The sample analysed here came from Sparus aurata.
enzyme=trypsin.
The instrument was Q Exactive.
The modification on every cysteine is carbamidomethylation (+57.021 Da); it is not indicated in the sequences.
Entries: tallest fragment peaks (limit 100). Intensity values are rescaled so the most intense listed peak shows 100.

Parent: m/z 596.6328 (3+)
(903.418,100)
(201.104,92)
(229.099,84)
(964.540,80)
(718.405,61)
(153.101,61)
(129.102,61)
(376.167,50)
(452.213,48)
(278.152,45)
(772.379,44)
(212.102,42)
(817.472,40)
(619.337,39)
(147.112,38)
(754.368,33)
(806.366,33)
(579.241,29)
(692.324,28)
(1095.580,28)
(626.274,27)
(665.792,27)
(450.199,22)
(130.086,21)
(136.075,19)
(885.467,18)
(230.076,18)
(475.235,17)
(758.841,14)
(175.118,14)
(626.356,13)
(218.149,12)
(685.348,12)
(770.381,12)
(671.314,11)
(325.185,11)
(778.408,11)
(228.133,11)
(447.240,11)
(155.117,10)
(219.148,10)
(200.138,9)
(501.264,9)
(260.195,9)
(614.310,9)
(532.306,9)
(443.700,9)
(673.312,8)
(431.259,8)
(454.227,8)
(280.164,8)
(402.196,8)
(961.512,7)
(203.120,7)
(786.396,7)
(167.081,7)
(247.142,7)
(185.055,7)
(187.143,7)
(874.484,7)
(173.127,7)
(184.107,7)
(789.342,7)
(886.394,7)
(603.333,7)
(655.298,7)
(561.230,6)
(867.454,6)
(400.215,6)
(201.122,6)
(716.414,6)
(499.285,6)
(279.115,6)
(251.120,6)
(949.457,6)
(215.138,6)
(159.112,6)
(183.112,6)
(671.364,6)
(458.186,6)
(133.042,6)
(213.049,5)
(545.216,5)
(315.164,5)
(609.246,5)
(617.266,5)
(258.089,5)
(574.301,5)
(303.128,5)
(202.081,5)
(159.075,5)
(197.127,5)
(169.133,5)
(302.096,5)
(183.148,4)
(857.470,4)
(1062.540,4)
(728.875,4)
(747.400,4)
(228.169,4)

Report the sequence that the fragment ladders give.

Precursor: m/z 596.6328; charge: 3+; neutral mass: 1786.877 Da.

The y ladder begins at 19.018 (water plus a proton) and is read from the C-terminus:
y1 147.112: +128.094 = K
y2 278.152: +131.040 = M
y4 450.199: +172.047 = a gap (could be D + G, in either order)
y5 579.241: +129.042 = E
y6 692.324: +113.083 = L/I
y7 806.366: +114.042 = N
y8 903.418: +97.052 = P
Step from the final y ion to the whole peptide (MH+): 884.47 = an unresolved gap

b series, read from the N-terminus, beginning at a proton (1.007):
b2 228.169: +227.162 = a gap (could be K + V, in either order)
b4 400.215: +172.046 = a gap (could be D + G, in either order)
b5 499.285: +99.070 = V
b6 614.310: +115.025 = D
b7 685.348: +71.038 = A
b8 772.379: +87.031 = S
b9 885.467: +113.088 = L/I

That gives (227.162 Da)(172.046 Da)VDASLPNLE(172.047 Da)MK; these steps do not settle the rest. Each L may be isoleucine.

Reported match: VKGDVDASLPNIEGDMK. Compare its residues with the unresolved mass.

227.162 Da is VK, whose residues add up to 227.163.
172.046 Da is GD, whose residues add up to 172.048.
172.047 Da is GD, whose residues add up to 172.048.
The whole peptide comes to 1786.877 Da, against 1786.877 measured.

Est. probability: 99%
Fragment matches: 129.102 -> y1-H2O, 130.086 -> y1-NH3, 147.112 -> y1, 228.169 -> b2, 278.152 -> y2, 302.096 -> EGD internal, 325.185 -> LPN internal, 400.215 -> b4, 443.700 -> y8-NH3++, 450.199 -> y4, 452.213 -> y8++, 454.227 -> PNIE internal, 499.285 -> b5, 561.230 -> y5-H2O, 579.241 -> y5, 614.310 -> b6, 626.274 -> PNIEGD internal, 685.348 -> b7, 692.324 -> y6, 754.368 -> b8-H2O, 772.379 -> b8, 789.342 -> y7-NH3, 806.366 -> y7, 857.470 -> a9, 867.454 -> b9-H2O, 885.467 -> b9, 886.394 -> y8-NH3, 903.418 -> y8
Likely co-fragmented peptide: PMFVVSTNVAK/2 at m/z 596.82, with 218.149 -> y2, 229.099 -> b2, 376.167 -> b3, 431.259 -> y4, 475.235 -> b4, 532.306 -> y5, 574.301 -> b5, 619.337 -> y6, 718.405 -> y7, 817.472 -> y8, 964.540 -> y9, 1095.580 -> y10